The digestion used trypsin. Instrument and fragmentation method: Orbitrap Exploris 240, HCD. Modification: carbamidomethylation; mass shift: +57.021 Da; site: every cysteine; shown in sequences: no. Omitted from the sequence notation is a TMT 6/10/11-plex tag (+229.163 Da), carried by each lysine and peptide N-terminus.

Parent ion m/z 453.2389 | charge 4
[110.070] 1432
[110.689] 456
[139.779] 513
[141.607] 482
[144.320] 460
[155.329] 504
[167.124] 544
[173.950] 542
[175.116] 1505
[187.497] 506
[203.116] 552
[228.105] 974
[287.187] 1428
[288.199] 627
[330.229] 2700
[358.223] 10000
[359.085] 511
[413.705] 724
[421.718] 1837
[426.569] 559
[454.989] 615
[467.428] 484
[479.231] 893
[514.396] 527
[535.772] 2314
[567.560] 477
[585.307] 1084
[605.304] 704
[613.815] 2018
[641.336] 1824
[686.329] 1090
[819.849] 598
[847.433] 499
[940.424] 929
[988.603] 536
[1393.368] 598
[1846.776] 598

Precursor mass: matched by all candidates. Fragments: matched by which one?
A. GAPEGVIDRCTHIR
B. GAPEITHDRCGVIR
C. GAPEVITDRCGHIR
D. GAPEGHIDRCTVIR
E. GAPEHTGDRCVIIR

Candidate A. b and y ion matches: 11 for A, 5 for B, 5 for C, 7 for D and 5 for E.

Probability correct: 99%
Explained peaks:
mz,ion
110.070,immonium H
175.116,y1
287.187,b1
288.199,y2
330.229,a2
358.223,b2
421.718,y6 2+
479.231,y7 2+
535.772,y8 2+
585.307,y9 2+
605.304,y10-NH3 2+
613.815,y10 2+
641.336,b5
686.329,y5
940.424,y7-NH3